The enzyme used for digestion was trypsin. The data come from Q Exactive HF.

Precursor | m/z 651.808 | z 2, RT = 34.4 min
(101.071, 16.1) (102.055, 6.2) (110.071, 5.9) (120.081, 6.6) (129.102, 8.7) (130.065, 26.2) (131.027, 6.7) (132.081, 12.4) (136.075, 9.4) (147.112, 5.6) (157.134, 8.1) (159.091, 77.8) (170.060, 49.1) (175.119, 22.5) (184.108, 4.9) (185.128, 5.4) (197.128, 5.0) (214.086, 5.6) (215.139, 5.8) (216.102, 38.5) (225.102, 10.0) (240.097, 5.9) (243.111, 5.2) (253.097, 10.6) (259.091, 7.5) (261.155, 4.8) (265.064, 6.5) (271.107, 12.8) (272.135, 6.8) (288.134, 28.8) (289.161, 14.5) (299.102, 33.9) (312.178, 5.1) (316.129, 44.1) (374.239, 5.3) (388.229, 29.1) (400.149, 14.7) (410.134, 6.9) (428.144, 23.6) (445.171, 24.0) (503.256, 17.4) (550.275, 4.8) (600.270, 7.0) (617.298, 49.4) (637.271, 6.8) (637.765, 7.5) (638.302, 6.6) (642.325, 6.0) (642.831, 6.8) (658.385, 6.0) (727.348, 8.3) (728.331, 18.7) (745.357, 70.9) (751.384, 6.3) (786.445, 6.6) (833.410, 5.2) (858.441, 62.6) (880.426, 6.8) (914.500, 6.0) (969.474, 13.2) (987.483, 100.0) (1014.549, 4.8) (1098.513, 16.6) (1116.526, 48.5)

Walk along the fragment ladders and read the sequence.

Neutral precursor mass: 1301.601 Da, from m/z 651.808 at charge 2+.

Starting from water plus a proton (19.018), the y series reads from the C-terminus:
y1 175.119: +156.101 = R
y2 289.161: +114.042 = N
y3 388.229: +99.068 = V
y4 503.256: +115.027 = D
y5 617.298: +114.042 = N
y6 745.357: +128.059 = Q
y7 858.441: +113.084 = L/I
y8 987.483: +129.042 = E
y9 1116.526: +129.043 = E
Difference between MH+ and the last y ion: 186.08 = W

b-ion ladder, read starting at the N-terminus, from a single proton (1.007):
b2 316.129: +315.122 = perhaps E + W (order unknown)
b3 445.171: +129.042 = E

WEELQNDVNR is the matched peptide, and its calculated mass is 1301.600 Da. The mass differences alone cannot distinguish L from I.

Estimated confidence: 99%
Ion assignments:
* 101.07 = Q immonium
* 102.06 = E immonium
* 159.09 = W immonium
* 175.12 = y1
* 259.09 = int EE
* 272.14 = y2-NH3
* 288.13 = a2
* 289.16 = y2
* 316.13 = b2
* 388.23 = y3
* 445.17 = b3
* 503.26 = y4
* 600.27 = y5-NH3
* 617.30 = y5
* 727.35 = y6-H2O
* 728.33 = y6-NH3
* 745.36 = y6
* 858.44 = y7
* 969.47 = y8-H2O
* 987.48 = y8
* 1098.51 = y9-H2O
* 1116.53 = y9